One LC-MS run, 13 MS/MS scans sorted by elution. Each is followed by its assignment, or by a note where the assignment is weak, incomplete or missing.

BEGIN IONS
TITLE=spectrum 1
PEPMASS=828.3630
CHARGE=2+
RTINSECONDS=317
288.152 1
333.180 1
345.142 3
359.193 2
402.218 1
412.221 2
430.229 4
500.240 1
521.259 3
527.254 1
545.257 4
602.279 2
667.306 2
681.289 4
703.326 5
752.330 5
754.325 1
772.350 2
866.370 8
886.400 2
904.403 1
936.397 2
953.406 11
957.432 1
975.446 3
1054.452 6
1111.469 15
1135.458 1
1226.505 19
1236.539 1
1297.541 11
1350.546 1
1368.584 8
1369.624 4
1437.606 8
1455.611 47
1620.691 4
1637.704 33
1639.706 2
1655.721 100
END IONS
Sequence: TVSAADGTSNAC[Carbamidomethyl]TSDAK 0.99
Modified residues: carbamidomethylation on C12
Measured neutral mass: 1654.711 Da
Stretches of unproven order: T1-V2, D15-K17
Fragment assignments:
* 288.152 = b(3)
* 333.180 = y(3)
* 345.142 = int. SAAD
* 359.193 = b(4)
* 412.221 = b(5)-H2O
* 430.229 = b(5)
* 521.259 = y(5)
* 527.254 = b(6)-H2O
* 545.257 = b(6)
* 602.279 = b(7)
* 681.289 = y(6)
* 703.326 = b(8)
* 752.330 = y(7)
* 772.350 = b(9)-H2O
* 866.370 = y(8)
* 886.400 = b(10)-H2O
* 904.403 = b(10)
* 953.406 = y(9)
* 957.432 = b(11)-H2O
* 975.446 = b(11)
* 1054.452 = y(10)
* 1111.469 = y(11)
* 1135.458 = b(12)
* 1226.505 = y(12)
* 1236.539 = b(13)
* 1297.541 = y(13)
* 1350.546 = y(14)-H2O
* 1368.584 = y(14)
* 1437.606 = y(15)-H2O
* 1455.611 = y(15)
* 1655.721 = parent

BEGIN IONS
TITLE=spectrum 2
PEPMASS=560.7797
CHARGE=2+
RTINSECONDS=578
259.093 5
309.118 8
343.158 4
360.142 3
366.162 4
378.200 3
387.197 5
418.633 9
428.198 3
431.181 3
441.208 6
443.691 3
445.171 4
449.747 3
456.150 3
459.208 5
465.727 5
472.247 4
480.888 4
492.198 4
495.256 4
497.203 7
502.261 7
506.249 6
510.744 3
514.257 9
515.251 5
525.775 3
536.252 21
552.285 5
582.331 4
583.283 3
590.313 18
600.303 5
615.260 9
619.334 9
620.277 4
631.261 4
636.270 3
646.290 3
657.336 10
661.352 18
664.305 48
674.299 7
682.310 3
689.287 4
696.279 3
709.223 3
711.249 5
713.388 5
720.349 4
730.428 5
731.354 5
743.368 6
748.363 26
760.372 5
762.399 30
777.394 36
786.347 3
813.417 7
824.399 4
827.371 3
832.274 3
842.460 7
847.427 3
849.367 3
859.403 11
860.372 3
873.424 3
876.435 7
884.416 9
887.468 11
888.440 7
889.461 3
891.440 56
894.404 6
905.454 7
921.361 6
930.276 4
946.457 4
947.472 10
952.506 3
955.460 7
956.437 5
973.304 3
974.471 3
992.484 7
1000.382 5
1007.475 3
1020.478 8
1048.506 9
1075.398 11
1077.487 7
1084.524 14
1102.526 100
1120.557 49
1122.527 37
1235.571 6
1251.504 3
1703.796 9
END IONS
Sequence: ATAQELTEEK picked at isotope +1 0.85
Modified residues: none
Organism: Phytophthora nicotianae
Measured neutral mass: 1119.545 Da (M+1 peak)
Stretches of unproven order: Q4-E5, T7-K10
Fragment assignments:
* 465.727 = y(8)-NH3^2
* 506.249 = y(4)
* 619.334 = y(5)
* 731.354 = y(6)-NH3
* 827.371 = b(8)-NH3
* 859.403 = y(7)-NH3
* 876.435 = y(7)
* 947.472 = y(8)
* 956.437 = b(9)-NH3
* 1048.506 = y(9)
Probable second peptide in the scan: QSQLQDM[Oxidation]VR (2+, m/z 560.77): y(4) 536.252, y(6) 777.394, y(7) 905.454, y(8) 992.484

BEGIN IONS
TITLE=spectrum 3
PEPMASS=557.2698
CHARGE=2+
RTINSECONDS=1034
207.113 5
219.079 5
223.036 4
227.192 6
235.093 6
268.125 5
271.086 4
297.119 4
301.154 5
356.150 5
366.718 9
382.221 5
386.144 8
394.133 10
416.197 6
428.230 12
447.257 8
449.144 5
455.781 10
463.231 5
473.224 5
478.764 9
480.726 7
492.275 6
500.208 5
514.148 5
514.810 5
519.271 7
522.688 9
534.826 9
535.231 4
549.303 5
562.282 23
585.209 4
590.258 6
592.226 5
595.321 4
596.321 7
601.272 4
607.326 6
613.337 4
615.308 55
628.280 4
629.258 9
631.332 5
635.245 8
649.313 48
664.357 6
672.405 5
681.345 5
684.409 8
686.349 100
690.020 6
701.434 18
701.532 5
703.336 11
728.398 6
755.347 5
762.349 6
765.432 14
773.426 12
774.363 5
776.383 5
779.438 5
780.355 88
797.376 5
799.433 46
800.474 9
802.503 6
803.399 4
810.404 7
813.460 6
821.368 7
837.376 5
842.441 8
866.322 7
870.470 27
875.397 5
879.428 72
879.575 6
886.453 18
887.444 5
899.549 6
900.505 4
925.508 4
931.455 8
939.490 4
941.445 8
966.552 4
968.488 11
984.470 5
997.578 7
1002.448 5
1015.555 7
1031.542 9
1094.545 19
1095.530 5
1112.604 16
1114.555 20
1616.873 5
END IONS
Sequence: SFVMSN[Deamidated]GGVSK 0.98
Modified residues: deamidation on N6
Measured neutral mass: 1112.525 Da
Stretches of unproven order: S1-F2, G7-K11
Fragment assignments:
* 207.113 = a(2)
* 447.257 = y(5)
* 562.282 = y(6)
* 649.313 = y(7)
* 762.349 = y(8)-H2O
* 780.355 = y(8)
* 879.428 = y(9)

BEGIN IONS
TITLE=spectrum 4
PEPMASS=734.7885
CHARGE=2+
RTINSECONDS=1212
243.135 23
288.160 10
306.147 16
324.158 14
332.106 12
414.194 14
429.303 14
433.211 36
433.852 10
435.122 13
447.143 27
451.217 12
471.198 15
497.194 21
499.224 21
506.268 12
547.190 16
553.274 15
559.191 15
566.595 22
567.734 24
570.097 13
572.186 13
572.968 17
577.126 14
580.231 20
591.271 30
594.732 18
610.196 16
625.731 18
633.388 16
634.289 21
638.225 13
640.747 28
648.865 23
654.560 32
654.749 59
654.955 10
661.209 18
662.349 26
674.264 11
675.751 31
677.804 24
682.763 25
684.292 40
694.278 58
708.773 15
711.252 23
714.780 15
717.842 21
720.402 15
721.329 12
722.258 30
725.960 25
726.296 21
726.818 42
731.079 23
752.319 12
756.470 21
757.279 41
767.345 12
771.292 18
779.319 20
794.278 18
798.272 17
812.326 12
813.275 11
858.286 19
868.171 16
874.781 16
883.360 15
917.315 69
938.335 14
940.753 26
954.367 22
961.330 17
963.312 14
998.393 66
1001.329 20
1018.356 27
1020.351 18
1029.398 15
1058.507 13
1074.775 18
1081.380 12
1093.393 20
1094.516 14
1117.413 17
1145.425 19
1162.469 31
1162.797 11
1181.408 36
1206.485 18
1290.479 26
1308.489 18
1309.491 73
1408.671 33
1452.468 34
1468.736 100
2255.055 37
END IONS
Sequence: SISYTC[Carbamidomethyl]GNDYM[Oxidation]AA 0.98
Modified residues: carbamidomethylation on C6 and oxidation on M11
Measured neutral mass: 1467.562 Da
Stretches of unproven order: S1-S3, G7-N8, Y10-M11
Fragment assignments:
* 288.160 = b(3)
* 433.211 = b(4)-H2O
* 451.217 = b(4)
* 471.198 = y(4)
* 694.278 = b(6)-H2O
* 757.279 = y(7)
* 883.360 = b(8)
* 917.315 = y(8)
* 954.367 = y(9)-CH4SO
* 998.393 = b(9)
* 1001.329 = y(9)-NH3
* 1018.356 = y(9)
* 1181.408 = y(10)
* 1290.479 = b(11)-H2O
* 1308.489 = b(11)

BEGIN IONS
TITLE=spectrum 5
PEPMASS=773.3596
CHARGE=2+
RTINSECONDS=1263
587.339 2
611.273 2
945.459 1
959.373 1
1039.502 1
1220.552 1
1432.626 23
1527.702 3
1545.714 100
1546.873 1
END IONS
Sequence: IPDC[Propionamide]TDENPLETK 0.40
Measured neutral mass: 1544.705 Da
Fragment assignments:
* 587.339 = y(5)
* 945.459 = y(8)
* 959.373 = b(8)
* 1220.552 = y(10)
* 1432.626 = y(12)
* 1545.714 = parent

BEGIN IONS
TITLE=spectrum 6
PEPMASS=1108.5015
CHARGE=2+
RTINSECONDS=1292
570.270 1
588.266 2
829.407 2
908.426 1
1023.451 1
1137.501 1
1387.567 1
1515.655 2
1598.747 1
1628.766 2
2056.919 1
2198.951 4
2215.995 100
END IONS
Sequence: SADGSAVIQSYNDATC[Propionamide]GTAGTR 0.35
Measured neutral mass: 2214.988 Da
Fragment assignments:
* 588.266 = b(7)
* 829.407 = b(9)
* 908.426 = y(9)
* 1023.451 = y(10)
* 1137.501 = y(11)
* 1515.655 = y(14)
* 2215.995 = parent

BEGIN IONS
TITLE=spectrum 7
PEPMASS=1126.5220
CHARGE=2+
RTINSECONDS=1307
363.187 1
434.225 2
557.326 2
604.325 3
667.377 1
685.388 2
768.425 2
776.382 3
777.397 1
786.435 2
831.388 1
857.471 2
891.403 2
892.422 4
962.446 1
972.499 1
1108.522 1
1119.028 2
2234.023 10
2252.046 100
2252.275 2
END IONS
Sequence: LTVTAAQTANSCNSDGNGIADTK 0.90
Modified residues: none
Measured neutral mass: 2251.029 Da
Stretches of unproven order: L1-A6, N10-N17, G18-I19, D21-K23
Fragment assignments:
* 363.187 = y(3)
* 434.225 = y(4)
* 557.326 = b(6)
* 604.325 = y(6)
* 667.377 = b(7)-H2O
* 685.388 = b(7)
* 768.425 = b(8)-H2O
* 786.435 = b(8)
* 857.471 = b(9)
* 2252.046 = parent

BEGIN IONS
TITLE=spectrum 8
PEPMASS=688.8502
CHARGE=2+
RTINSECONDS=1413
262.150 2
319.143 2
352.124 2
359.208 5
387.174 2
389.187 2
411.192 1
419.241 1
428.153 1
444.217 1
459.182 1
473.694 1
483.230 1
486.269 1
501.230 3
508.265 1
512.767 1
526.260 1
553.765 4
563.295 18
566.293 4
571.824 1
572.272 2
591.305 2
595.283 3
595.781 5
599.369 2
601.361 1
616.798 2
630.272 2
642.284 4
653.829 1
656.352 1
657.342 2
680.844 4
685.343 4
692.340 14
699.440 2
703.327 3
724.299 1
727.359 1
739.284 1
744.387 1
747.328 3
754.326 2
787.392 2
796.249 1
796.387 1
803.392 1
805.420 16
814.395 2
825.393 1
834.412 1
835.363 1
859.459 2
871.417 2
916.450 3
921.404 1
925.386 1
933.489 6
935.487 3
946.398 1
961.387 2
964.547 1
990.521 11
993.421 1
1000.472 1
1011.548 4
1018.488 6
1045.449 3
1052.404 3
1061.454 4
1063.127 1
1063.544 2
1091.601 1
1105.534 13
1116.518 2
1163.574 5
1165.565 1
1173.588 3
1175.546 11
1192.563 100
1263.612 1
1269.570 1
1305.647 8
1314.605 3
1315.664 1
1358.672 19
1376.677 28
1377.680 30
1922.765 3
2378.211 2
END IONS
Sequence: AISN[Deamidated]GQLEGFPSR 0.95
Modified residues: deamidation on N4
Measured neutral mass: 1375.686 Da
Stretches of unproven order: N4-G5, S12-R13
Fragment assignments:
* 262.150 = y(2)
* 359.208 = y(3)
* 444.217 = b(5)
* 563.295 = y(5)
* 572.272 = b(6)
* 685.343 = b(7)
* 692.340 = y(6)
* 796.387 = b(8)-H2O
* 805.420 = y(7)
* 814.395 = b(8)
* 871.417 = b(9)
* 916.450 = y(8)-NH3
* 933.489 = y(8)
* 1000.472 = b(10)-H2O
* 1018.488 = b(10)
* 1105.534 = y(10)
* 1175.546 = y(11)-NH3
* 1192.563 = y(11)
* 1305.647 = y(12)
* 1376.677 = parent
* 1377.680 = parent isotope

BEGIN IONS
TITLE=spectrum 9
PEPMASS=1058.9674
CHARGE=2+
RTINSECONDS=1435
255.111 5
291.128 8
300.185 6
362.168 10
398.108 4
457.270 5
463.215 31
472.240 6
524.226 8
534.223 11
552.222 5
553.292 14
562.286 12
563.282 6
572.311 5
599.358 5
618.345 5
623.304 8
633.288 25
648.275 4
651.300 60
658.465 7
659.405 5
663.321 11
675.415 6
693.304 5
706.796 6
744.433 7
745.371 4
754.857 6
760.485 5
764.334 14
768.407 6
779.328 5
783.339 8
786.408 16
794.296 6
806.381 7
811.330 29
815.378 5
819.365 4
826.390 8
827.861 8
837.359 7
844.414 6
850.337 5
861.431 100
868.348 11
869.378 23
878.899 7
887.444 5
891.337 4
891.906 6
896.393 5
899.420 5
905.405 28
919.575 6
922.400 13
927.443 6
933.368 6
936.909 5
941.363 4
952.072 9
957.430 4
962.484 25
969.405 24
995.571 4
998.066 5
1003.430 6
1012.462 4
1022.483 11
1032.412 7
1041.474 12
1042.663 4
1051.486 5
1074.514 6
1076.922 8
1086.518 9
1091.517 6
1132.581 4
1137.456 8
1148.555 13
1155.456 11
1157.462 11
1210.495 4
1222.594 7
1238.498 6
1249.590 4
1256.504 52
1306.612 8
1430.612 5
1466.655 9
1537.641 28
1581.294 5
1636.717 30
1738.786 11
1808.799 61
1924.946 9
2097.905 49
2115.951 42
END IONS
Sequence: TYTDAVC[Carbamidomethyl]GTGETPTTVTASQG 0.99
Modified residues: carbamidomethylation on C7
Organism: Phytophthora nicotianae
Measured neutral mass: 2115.920 Da
Stretches of unproven order: T1-D4, P13-T14, S19-G21
Fragment assignments:
* 291.128 = y(3)
* 362.168 = y(4)
* 463.215 = y(5)
* 534.223 = b(5)-H2O
* 552.222 = b(5)
* 562.286 = y(6)
* 623.304 = a(6)
* 633.288 = b(6)-H2O
* 651.300 = b(6)
* 663.321 = y(7)
* 783.339 = a(7)
* 811.330 = b(7)
* 844.414 = y(9)-NH3
* 850.337 = b(8)-H2O
* 861.431 = y(9)
* 868.348 = b(8)
* 962.484 = y(10)
* 969.405 = b(9)
* 1074.514 = y(11)-NH3
* 1091.517 = y(11)
* 1137.456 = b(11)-H2O
* 1148.555 = y(12)
* 1155.456 = b(11)
* 1238.498 = b(12)-H2O
* 1249.590 = y(13)
* 1256.504 = b(12)
* 1306.612 = y(14)
* 1466.655 = y(15)
* 1537.641 = b(15)-H2O
* 1636.717 = y(17)
* 1808.799 = b(18)-H2O

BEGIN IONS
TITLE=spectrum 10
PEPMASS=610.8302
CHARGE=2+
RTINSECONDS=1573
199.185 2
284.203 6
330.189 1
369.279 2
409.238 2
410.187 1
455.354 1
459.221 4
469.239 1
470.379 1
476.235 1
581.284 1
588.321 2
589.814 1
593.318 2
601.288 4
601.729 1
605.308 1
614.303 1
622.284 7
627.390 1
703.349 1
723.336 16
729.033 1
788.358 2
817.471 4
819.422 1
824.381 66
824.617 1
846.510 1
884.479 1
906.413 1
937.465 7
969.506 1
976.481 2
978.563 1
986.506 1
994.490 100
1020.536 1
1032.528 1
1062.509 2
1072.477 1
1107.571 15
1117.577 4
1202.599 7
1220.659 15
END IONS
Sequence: LLGITTYSAD[Dehydrated]GK 0.55; LLGITTYS[Dehydrated]ADGK 0.30
The peaks do not settle the modification site.
Measured neutral mass: 1219.646 Da
Fragment assignments for the leading candidate:
* 459.221 = y(5)
* 469.239 = y(9)^2
* 622.284 = y(6)
* 723.336 = y(7)
* 824.381 = y(8)
* 937.465 = y(9)
* 976.481 = y(10)-H2O
* 994.490 = y(10)
* 1107.571 = y(11)
* 1220.659 = parent

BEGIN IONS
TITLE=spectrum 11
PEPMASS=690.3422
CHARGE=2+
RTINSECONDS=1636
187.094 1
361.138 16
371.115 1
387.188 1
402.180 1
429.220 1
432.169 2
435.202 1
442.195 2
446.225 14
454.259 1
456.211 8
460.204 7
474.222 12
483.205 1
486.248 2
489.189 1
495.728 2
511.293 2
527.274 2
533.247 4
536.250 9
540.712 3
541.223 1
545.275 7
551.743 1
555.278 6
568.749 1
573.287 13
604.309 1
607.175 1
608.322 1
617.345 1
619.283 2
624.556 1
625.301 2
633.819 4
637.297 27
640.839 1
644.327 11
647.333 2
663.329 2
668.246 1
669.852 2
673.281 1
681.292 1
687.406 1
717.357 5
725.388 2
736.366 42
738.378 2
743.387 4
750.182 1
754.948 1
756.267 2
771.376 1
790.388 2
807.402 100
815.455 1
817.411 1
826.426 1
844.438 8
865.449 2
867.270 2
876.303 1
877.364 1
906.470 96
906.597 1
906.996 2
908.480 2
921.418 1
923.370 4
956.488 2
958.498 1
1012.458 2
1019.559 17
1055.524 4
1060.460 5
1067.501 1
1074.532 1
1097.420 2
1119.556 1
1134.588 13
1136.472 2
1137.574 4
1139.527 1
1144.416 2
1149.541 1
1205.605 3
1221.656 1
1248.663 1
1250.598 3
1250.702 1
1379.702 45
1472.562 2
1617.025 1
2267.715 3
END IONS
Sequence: SSADIVAVTTEMR 0.99
Modified residues: none
Measured neutral mass: 1378.670 Da
Stretches of unproven order: M12-R13
Fragment assignments:
* 361.138 = b(4)
* 387.188 = int. SADI
* 435.202 = y(3)
* 446.225 = a(5)
* 456.211 = b(5)-H2O
* 474.222 = b(5)
* 536.250 = y(4)
* 555.278 = b(6)-H2O
* 573.287 = b(6)
* 619.283 = y(5)-H2O
* 637.297 = y(5)
* 644.327 = b(7)
* 725.388 = b(8)-H2O
* 736.366 = y(6)
* 743.387 = b(8)
* 790.388 = y(7)-NH3
* 807.402 = y(7)
* 826.426 = b(9)-H2O
* 844.438 = b(9)
* 906.470 = y(8)
* 1019.559 = y(9)
* 1074.532 = b(11)
* 1134.588 = y(10)
* 1205.605 = y(11)

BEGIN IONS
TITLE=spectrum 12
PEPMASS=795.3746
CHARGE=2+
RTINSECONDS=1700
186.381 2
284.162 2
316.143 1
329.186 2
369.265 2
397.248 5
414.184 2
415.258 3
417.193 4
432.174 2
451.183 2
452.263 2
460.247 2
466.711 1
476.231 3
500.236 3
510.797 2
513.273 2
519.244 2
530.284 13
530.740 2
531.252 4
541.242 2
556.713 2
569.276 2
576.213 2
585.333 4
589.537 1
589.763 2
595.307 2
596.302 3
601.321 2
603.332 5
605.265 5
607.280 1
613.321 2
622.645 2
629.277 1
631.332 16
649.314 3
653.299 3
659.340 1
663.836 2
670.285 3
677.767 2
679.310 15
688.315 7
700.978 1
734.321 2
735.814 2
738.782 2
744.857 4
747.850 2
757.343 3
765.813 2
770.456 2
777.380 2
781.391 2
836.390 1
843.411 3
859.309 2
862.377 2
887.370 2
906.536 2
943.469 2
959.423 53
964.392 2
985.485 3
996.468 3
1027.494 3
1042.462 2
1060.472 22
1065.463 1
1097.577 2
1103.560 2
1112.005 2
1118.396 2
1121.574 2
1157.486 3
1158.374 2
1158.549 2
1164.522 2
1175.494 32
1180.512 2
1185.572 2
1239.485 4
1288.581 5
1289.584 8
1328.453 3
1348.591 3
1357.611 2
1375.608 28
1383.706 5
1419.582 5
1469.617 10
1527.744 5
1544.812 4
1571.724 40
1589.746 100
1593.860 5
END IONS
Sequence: TISLDTPQEEWDR 0.99
Modified residues: none
Measured neutral mass: 1588.735 Da
Stretches of unproven order: W11-R13
Fragment assignments:
* 284.162 = b(3)-H2O
* 397.248 = b(4)-H2O
* 415.258 = b(4)
* 476.231 = y(3)
* 530.284 = b(5)
* 530.740 = y(8)^2
* 605.265 = y(4)
* 613.321 = b(6)-H2O
* 631.332 = b(6)
* 670.285 = int. PQEEW
* 679.310 = y(11)-H2O^2
* 688.315 = y(11)^2
* 734.321 = y(5)
* 744.857 = y(12)^2
* 862.377 = y(6)
* 959.423 = y(7)
* 985.485 = b(9)
* 1042.462 = y(8)-H2O
* 1060.472 = y(8)
* 1157.486 = y(9)-H2O
* 1175.494 = y(9)
* 1288.581 = y(10)
* 1289.584 = y(10) isotope
* 1357.611 = y(11)-H2O
* 1375.608 = y(11)
* 1589.746 = parent

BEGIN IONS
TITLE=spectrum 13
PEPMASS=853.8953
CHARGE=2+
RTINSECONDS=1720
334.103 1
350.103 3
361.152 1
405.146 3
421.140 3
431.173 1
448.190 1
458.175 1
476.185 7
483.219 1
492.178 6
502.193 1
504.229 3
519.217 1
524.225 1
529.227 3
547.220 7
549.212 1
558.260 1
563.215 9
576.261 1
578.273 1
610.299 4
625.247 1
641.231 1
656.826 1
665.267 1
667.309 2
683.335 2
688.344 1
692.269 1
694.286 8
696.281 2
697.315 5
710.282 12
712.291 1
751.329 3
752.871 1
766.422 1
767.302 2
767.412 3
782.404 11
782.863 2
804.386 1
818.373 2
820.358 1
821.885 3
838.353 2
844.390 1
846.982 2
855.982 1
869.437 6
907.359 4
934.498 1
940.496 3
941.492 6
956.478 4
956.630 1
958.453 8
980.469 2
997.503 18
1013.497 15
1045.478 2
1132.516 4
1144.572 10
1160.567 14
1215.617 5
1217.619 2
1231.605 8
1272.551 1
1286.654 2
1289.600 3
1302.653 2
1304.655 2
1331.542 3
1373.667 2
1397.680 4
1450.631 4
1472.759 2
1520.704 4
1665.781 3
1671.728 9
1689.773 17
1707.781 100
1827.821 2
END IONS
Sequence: ADM[Oxidation]AAAFGSSPYM[Dioxidation]IVK 0.85
Modified residues: oxidation on M3 and dioxidation on M13
Measured neutral mass: 1705.776 Da
Stretches of unproven order: P11-K16
Fragment assignments:
* 334.103 = b(3)
* 361.152 = int. M[Oxidation]AAA
* 405.146 = b(4)
* 458.175 = b(5)-H2O
* 476.185 = b(5)
* 483.219 = b(6)-CH4SO
* 547.220 = b(6)
* 694.286 = b(7)
* 782.404 = y(6)
* 818.373 = y(15)^2
* 838.353 = b(9)
* 869.437 = y(7)
* 907.359 = b(10)-H2O
* 956.478 = y(8)
* 1013.497 = y(9)
* 1160.567 = y(10)
* 1231.605 = y(11)
* 1302.653 = y(12)
* 1373.667 = y(13)
* 1520.704 = y(14)

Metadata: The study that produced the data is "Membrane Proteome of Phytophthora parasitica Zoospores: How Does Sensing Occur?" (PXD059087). Material from Phytophthora nicotianae was analysed. The study asks which membrane proteins of Phytophthora parasitica zoospores could mediate environmental sensing, and whether they are polarized between flagella and cell body. Flagella and cell bodies were separated by vortexing, enriched for membrane proteins, gel-fractionated into bands and analysed by label-free LC-MS/MS in four biological replicates per fraction. Sample conditions: material: zoospore cell body membrane fraction; time: zoospore stage; medium: V8 liquid medium, then 2% water agar for 7 days, zoospores released in water; extract: membrane-enriched (Mem-PER), SDS-PAGE gel band in-gel tryptic digest. Proteolysis was carried out with trypsin. Analysis was carried out on timsTOF Pro.